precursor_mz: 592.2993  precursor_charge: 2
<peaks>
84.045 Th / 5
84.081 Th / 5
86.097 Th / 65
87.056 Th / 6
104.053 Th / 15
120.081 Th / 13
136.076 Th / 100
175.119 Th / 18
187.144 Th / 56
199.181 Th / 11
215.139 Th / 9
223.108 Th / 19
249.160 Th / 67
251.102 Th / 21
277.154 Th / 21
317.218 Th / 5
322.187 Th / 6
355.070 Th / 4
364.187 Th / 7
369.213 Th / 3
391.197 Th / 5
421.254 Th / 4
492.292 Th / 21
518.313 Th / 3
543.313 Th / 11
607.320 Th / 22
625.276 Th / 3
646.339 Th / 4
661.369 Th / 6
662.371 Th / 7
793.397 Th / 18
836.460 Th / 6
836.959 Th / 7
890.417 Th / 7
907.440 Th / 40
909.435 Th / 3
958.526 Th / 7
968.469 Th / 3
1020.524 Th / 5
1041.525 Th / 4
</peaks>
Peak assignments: 175.119 = y(1), 322.187 = y(2), 421.254 = y(3), 492.292 = y(4), 607.320 = y(5), 793.397 = y(6), 907.440 = y(7), 1020.524 = y(8), 277.154 = b(2), 391.197 = b(3), 890.417 = y(7)-NH3, 249.160 = a(2), 86.097 = immonium L/I, 87.056 = immonium N, 120.081 = immonium F, 136.076 = immonium Y
Candidate: YLNWDAVFR (prob. 0.99)
Molecular formula: C57H78N14O14
Calculated monoisotopic mass: 1182.5822 Da
Backbone bonds with an ion: 8 of 8
Protein: Serine-protein kinase ATM (Atm, Q62388)
Protein positions: 54-62
Protein's organism: Mus musculus

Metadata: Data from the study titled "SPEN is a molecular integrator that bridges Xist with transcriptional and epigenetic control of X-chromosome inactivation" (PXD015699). The sample material stems from Mus musculus. Digestion was done with trypsin. These are HCD spectra acquired on Q Exactive HF-X.